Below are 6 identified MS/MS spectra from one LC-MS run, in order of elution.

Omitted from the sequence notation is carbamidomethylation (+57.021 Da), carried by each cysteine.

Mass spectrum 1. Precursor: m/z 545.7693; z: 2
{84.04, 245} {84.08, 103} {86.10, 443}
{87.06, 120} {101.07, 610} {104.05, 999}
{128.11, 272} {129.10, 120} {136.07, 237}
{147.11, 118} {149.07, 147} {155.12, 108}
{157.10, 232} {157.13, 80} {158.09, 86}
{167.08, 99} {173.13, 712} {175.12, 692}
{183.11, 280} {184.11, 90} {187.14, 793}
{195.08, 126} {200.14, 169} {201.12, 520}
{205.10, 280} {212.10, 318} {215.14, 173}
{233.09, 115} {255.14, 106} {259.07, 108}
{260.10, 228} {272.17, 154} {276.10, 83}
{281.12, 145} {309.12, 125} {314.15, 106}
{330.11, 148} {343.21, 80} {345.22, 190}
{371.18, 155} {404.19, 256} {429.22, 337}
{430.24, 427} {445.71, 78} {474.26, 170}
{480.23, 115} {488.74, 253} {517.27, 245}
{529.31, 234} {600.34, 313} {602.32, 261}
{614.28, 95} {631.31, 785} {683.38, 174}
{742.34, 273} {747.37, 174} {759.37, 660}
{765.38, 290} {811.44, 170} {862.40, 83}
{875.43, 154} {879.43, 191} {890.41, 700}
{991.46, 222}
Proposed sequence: GGPNYQEGLR, high
Bond coverage: 7 of 9
Matched peaks: Imm-E-H2O at 84.04; Imm-L/I at 86.10; a2 at 87.06; Imm-Q at 101.07; Imm-Y at 136.07; y1-NH3 at 158.09; y1 at 175.12; a3 at 184.11; b3 at 212.10; b4-NH3 at 309.12; y3 at 345.22; y4 at 474.26; y8-NH3^2 at 480.23; y8^2 at 488.74; y5 at 602.32; y6-H2O at 747.37; y6 at 765.38; y7-NH3 at 862.40; y7 at 879.43
Further peaks fit a co-eluting peptide: VTMQNLNDR (2+), giving b2 at 201.12; y3 at 404.19; y4 at 517.27; y5 at 631.31; y6 at 759.37; y7 at 890.41; y8 at 991.46

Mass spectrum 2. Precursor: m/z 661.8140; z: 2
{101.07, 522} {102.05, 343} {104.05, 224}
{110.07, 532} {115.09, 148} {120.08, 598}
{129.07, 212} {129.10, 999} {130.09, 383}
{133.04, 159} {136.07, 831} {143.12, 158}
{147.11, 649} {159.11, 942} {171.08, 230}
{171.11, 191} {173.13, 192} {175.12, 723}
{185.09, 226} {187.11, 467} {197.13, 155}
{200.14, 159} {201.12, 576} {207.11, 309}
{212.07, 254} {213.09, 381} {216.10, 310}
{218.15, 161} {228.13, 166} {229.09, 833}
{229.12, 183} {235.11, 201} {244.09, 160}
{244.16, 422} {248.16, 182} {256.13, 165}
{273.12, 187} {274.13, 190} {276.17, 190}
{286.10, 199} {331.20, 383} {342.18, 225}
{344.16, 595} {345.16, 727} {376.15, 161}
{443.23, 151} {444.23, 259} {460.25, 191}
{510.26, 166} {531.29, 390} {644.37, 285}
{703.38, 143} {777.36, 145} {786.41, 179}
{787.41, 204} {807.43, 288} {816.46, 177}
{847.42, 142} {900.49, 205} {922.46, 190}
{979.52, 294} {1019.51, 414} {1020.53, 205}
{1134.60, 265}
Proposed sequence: TSDPDYLAAVDR, high
Bond coverage: 7 of 11
Matched peaks: Imm-Y at 136.07; b2-H2O at 171.08; y1 at 175.12; y2-NH3 at 273.12; b3-H2O at 286.10; int PDY at 376.15; y4 at 460.25; y9^2 at 510.26; y5 at 531.29; y6 at 644.37; y7 at 807.43; y8 at 922.46; y9 at 1019.51

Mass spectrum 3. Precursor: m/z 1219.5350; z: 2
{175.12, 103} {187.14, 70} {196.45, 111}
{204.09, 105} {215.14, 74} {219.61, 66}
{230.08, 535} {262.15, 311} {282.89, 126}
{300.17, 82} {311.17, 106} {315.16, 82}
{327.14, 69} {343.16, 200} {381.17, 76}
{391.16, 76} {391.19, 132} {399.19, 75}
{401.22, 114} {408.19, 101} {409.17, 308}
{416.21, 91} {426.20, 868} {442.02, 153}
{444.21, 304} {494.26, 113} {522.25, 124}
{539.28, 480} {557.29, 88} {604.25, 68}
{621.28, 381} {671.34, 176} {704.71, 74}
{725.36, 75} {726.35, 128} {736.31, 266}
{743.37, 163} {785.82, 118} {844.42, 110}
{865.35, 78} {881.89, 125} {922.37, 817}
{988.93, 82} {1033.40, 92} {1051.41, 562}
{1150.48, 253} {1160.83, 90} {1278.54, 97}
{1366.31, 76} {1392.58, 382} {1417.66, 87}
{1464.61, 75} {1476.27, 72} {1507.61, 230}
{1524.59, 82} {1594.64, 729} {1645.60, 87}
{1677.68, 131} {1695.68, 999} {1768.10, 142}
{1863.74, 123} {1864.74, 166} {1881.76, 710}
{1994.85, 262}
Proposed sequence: DNLTLWTSDNQVEGEDTEESR, high
Bond coverage: 18 of 20
Matched peaks: y1 at 175.12; int LT-CO at 187.14; int LT at 215.14; b2 at 230.08; y2 at 262.15; int LW at 300.17; a3 at 315.16; b3 at 343.16; y3 at 391.19; int TLW at 401.22; a4 at 416.21; b4-H2O at 426.20; b4 at 444.21; b5-H2O at 539.28; b5 at 557.29; y5-NH3 at 604.25; y5 at 621.28; b6-H2O at 725.36; b6-NH3 at 726.35; y6 at 736.31; b6 at 743.37; b7 at 844.42; y7 at 865.35; y8 at 922.37; y17-H2O^2 at 988.93; y9-H2O at 1033.40; y9 at 1051.41; y10 at 1150.48; y11 at 1278.54; y12 at 1392.58; y13 at 1507.61; y14 at 1594.64; y15-H2O at 1677.68; y15 at 1695.68; y16-H2O at 1863.74; y16-NH3 at 1864.74; y16 at 1881.76; y17 at 1994.85

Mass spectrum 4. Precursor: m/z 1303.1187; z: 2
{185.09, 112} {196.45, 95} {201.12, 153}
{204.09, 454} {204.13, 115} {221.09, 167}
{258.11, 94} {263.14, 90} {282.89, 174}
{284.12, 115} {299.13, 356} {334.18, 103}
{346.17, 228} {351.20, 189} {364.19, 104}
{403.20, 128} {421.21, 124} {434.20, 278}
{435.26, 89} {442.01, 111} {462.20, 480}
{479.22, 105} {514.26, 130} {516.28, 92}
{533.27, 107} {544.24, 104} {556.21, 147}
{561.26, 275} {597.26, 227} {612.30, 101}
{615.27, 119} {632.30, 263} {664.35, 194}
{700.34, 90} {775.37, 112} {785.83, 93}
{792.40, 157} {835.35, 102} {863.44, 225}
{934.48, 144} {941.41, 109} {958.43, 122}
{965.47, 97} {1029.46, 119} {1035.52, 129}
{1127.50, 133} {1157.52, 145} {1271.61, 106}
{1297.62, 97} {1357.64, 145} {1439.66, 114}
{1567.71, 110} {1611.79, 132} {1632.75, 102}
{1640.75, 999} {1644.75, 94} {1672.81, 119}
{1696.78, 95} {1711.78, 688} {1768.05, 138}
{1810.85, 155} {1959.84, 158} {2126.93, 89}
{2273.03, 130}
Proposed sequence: GYIPSNYVAPADSIQAEEWYFGK, fairly high; GYISPNYVAPADSIQAEEWYFGK, very low
Bond coverage: 14 of 22
Matched peaks (first sequence): y2 at 204.13; b2 at 221.09; int PAD at 284.12; int PSN at 299.13; b3 at 334.18; y3 at 351.20; int PSNY at 462.20; y4 at 514.26; int PSNYV at 561.26; b6-NH3 at 615.27; b6 at 632.30; y5 at 700.34; y7 at 958.43; b9 at 965.47; y8 at 1029.46; y9 at 1157.52; y11 at 1357.64; y14 at 1640.75; y15 at 1711.78; y16 at 1810.85

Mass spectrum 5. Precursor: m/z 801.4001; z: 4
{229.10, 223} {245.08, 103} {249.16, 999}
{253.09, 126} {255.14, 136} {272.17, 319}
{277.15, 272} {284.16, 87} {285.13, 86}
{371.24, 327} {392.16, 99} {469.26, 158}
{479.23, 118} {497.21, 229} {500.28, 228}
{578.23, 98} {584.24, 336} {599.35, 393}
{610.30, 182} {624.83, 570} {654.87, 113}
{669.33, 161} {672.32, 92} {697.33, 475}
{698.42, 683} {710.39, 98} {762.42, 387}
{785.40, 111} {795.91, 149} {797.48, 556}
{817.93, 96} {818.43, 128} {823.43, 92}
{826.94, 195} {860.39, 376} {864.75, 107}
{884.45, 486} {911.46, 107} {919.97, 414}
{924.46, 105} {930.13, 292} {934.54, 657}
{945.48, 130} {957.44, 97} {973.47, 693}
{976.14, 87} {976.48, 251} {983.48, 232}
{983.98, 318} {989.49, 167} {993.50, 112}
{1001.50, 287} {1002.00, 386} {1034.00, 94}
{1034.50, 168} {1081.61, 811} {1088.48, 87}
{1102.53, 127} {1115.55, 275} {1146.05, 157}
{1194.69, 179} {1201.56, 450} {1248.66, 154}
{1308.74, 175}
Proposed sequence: YISPFHDIPMYADESQNIFHVVVEVPR, high
Bond coverage: 18 of 26
Matched peaks: int PM at 229.10; int DE at 245.08; a2 at 249.16; int HD at 253.09; y2-NH3 at 255.14; y2 at 272.17; b2 at 277.15; int FH at 285.13; y3 at 371.24; int PMY at 392.16; int PFHD at 497.21; y4 at 500.28; int PMYAD at 578.23; y5 at 599.35; int PFHDI at 610.30; y11^2 at 654.87; y6 at 698.42; y12-NH3^2 at 710.39; y13^2 at 762.42; y7 at 797.48; y14-H2O^2 at 817.93; y14-NH3^2 at 818.43; y14^2 at 826.94; b7 at 860.39; y15^2 at 884.45; y16-NH3^2 at 911.46; y16^2 at 919.97; y8 at 934.54; a8 at 945.48; b8 at 973.47; y25^3 at 976.14; y25^3 13C at 976.48; y17^2 at 1001.50; y17^2 13C at 1002.00; y9 at 1081.61; y19^2 at 1115.55; y10 at 1194.69; b10 at 1201.56; y11 at 1308.74
Further peaks fit a co-eluting peptide: TLEAEQIFGLLPVSTLSHTPYDVQDPVDCLHVRPR (5+), giving b6 at 672.32; b7 at 785.40; b9 at 989.49; y10 at 1248.66

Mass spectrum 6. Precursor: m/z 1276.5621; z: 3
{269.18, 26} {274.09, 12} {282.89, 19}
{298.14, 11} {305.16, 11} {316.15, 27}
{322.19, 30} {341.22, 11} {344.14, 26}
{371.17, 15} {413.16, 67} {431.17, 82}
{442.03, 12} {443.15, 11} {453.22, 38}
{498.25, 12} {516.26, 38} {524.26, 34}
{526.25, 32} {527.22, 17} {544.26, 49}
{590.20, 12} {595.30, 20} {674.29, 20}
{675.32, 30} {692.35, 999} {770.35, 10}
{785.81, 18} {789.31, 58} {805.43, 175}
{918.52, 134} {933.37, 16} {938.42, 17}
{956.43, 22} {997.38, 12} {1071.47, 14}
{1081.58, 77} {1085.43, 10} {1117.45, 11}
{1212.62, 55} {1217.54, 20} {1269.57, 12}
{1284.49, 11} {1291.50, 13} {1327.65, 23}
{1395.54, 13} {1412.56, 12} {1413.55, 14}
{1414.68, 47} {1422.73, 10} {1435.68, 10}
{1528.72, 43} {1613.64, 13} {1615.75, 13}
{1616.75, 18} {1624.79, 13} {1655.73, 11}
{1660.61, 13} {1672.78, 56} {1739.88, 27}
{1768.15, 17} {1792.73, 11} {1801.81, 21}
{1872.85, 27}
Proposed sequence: SIDDLPEWNFDGSSTYQAEGSNSDMYLIPAAMFR, high
Bond coverage: 22 of 33
Matched peaks: b3-H2O at 298.14; y2-NH3 at 305.16; b3 at 316.15; y2 at 322.19; int IDD at 344.14; int PAAM at 371.17; b4-H2O at 413.16; b4 at 431.17; y3 at 453.22; a5 at 516.26; y4 at 524.26; b5-H2O at 526.25; int PEWN at 527.22; b5 at 544.26; y5 at 595.30; int PEWNF at 674.29; y6-NH3 at 675.32; y6 at 692.35; b7 at 770.35; int PEWNFD at 789.31; y7 at 805.43; y8 at 918.52; b8-H2O at 938.42; b8 at 956.43; y9 at 1081.58; y10 at 1212.62; b10 at 1217.54; y11 at 1327.65; y12 at 1414.68; y13 at 1528.72; y14 at 1615.75; y14 13C at 1616.75; y15 at 1672.78; y16 at 1801.81; y17 at 1872.85

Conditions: Species: Sparus aurata. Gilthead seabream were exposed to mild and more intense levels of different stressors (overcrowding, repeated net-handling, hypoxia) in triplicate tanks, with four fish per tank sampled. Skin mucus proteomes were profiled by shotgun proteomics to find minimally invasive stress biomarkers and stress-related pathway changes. Conditions of this sample: material: skin mucus; treatment: hypoxia. Digestion was done with trypsin. Run on Q Exactive.